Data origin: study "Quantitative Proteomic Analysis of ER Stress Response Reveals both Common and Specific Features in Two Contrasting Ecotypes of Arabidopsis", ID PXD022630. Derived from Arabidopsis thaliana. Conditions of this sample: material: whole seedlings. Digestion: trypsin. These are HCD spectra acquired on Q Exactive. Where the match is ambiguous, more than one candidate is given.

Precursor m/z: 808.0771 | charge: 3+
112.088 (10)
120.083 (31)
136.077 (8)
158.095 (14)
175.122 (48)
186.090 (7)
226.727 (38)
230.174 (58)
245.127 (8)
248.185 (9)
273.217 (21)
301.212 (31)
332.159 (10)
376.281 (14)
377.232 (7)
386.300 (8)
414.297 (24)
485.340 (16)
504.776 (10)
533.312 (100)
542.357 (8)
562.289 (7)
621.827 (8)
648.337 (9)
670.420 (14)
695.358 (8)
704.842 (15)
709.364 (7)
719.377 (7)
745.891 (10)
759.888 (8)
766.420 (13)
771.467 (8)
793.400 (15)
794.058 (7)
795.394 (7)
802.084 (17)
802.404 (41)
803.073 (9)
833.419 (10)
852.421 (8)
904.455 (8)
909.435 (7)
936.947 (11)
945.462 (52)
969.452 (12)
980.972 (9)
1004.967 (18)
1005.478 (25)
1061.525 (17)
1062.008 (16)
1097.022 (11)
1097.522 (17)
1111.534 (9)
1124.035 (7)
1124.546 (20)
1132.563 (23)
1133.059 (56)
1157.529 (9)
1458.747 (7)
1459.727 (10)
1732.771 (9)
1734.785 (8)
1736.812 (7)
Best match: (tmt)-ALAGQTNESFFTANADALSSR + a sodium ion in place of a proton (+21.982 Da) (site open)
Estimated confidence: fairly high, 90%
Neutral mass: 2421.209 Da
Identified fragments: 112.088 = immonium R-NH3, 120.083 = immonium F, 158.095 = y1-NH3, 175.122 = y1, 186.090 = internal-GQ, 230.174 = cleaved tag, 245.127 = y2-NH3, 273.217 = a1, 301.212 = b1, 332.159 = y3-NH3, 386.300 = a2, 414.297 = b2, 485.340 = b3, 533.312 = y5, 542.357 = b4, 648.337 = y6, 670.420 = b5, 719.377 = y7, 771.467 = b6, 802.084 = parent-H2O+++, 802.404 = parent-NH3+++, 833.419 = y8, 904.455 = y9, 969.452 = y18++, 1004.967 = y19++, 1005.478 = y19++ iso1, 1734.785 = y16-H2O